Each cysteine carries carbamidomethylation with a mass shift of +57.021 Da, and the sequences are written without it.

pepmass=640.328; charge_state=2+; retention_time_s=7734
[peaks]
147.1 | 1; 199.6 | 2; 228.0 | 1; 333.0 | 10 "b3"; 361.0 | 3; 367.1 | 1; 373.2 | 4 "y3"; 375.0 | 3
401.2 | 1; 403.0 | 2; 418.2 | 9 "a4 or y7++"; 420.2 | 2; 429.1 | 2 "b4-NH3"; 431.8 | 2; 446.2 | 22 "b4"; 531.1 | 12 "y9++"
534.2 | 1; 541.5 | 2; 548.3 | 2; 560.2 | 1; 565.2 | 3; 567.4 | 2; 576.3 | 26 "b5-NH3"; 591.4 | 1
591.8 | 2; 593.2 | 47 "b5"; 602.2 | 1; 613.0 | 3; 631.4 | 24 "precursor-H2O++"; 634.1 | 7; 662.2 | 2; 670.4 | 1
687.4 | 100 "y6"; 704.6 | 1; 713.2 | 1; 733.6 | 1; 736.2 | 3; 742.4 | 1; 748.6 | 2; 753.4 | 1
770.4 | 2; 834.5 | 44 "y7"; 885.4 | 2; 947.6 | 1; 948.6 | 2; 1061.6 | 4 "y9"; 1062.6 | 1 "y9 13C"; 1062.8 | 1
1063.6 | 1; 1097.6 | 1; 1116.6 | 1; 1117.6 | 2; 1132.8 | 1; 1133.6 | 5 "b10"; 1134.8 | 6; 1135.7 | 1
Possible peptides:
#1 FANLFPGCLIK (near certain)
PTMs: only the fixed ones | Molecular formula: C61H94N14O14S | Share of listed intensity explained: 80% | Bonds covered: 6 of 10 | Protein match: 6-oxocyclohex-1-ene-1-carbonyl-CoA hydratase (oah, K0NCL4) | Taxon: Desulfobacula toluolica | Residues the ladder does not order: F1-A2, P6-C8

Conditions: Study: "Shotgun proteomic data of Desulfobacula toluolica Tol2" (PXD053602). Sample origin: Desulfobacula toluolica Tol2. Sample details: strain: Tol2; material: cells. Proteins were subjected to digestion with trypsin. The mass spectrometer used for acquisition was Bruker Daltonics amaZon series. Fragment masses are of low resolution, good to about 0.5 m/z.